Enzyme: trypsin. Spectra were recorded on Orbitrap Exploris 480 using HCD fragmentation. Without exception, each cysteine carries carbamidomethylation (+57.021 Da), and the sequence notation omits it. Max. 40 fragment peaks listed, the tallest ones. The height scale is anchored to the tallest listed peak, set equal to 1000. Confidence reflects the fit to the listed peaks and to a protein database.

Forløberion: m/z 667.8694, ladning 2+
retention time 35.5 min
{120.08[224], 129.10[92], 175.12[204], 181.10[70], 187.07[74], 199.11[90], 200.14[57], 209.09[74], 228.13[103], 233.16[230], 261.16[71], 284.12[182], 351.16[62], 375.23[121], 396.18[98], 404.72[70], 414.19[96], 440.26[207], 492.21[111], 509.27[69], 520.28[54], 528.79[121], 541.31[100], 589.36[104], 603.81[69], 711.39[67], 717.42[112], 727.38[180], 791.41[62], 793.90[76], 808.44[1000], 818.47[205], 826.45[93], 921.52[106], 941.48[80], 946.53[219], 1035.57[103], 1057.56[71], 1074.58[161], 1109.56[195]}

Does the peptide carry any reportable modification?
Modifications to report: none.

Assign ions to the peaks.
175.12 y1 +R | 375.23 y3 +SI | 589.36 y5 +TI | 717.42 y6 +Q | 818.47 y7 +T | 946.53 y8 +Q | 1074.58 y9 +Q | 261.16 b2 +FL | 1057.56 y9-NH3 | 528.79 y9-H2O^2+ | 233.16 a2 | 120.08 imm(F)

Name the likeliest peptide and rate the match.
FLQQTQTISIR, probability 0.99
Further peaks fit a co-eluting peptide: EPPADVWTPPAR [z=2] - 440.26 y4 | 541.31 y5 | 727.38 y6 | 826.45 y7 | 941.48 y8 | 1109.56 y10